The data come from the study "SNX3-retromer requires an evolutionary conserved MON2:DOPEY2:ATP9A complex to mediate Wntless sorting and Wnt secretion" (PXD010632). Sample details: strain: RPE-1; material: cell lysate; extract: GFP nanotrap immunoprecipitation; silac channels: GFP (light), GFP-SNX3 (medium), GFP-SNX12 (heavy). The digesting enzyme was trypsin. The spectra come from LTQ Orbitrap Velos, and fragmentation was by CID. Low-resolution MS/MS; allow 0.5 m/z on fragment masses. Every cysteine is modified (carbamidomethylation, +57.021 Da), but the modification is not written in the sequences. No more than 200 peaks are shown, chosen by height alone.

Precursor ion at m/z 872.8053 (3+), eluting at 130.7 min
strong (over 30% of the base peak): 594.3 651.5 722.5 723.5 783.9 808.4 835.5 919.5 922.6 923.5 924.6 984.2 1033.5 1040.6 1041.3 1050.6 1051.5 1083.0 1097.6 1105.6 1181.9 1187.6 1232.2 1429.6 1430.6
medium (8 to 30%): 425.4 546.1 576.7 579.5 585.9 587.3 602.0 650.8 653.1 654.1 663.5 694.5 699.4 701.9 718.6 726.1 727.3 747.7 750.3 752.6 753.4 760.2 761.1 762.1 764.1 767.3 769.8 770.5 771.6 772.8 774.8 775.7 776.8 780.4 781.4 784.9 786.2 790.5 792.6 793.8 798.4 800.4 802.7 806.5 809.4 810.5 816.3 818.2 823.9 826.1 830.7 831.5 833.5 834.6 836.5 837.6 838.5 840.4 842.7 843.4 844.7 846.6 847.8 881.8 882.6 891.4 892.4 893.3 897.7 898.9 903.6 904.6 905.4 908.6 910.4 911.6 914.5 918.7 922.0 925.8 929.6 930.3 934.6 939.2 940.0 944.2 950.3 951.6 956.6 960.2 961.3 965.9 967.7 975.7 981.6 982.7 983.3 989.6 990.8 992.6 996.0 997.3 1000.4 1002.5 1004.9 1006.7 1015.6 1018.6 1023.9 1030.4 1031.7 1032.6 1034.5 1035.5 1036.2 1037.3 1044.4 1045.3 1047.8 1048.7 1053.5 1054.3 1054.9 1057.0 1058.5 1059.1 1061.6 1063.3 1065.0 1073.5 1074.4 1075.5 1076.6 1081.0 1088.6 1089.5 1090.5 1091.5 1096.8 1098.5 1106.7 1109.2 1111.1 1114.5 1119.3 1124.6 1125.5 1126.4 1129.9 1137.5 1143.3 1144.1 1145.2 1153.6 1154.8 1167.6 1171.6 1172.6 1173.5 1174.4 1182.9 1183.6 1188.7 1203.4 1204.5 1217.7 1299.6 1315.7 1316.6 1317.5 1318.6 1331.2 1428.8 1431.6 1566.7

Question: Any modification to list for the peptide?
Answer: Yes, list a heavy SILAC label on R9 and a heavy SILAC label on K24.

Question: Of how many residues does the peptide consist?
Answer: The peptide has 24 residues.

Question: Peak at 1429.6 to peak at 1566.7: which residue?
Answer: Between the peaks lies a gap of 137.1, matching histidine (H), for which the residue mass is 137.1.

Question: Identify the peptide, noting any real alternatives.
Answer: {"GSDFDCELR(+10)LLIHQSLAGGIIGVK(+8)": "99%"}

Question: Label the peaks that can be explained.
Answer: 922.6 = y10, 783.9 = b13(2+), 923.5 = y10+i, 1050.6 = y11, 722.5 = y8, 1181.9 = b22(2+), 1429.6 = b12, 835.5 = y9, 651.5 = y7, 1051.5 = y11+i, 1105.6 = y20(2+), 1040.6 = b19(2+), 1187.6 = y12, 594.3 = y6, 723.5 = y8+i, 764.1 = y15(2+), 1153.6 = b21(2+), 891.4 = b15(2+), 1316.6 = b11, 1203.4 = b10, 836.5 = y9+i, 903.6 = y17(2+), 1188.7 = y12+i, 1566.7 = b13, 1317.5 = b11+i, 1090.5 = b9, 1091.5 = b9+i, 1204.5 = b10+i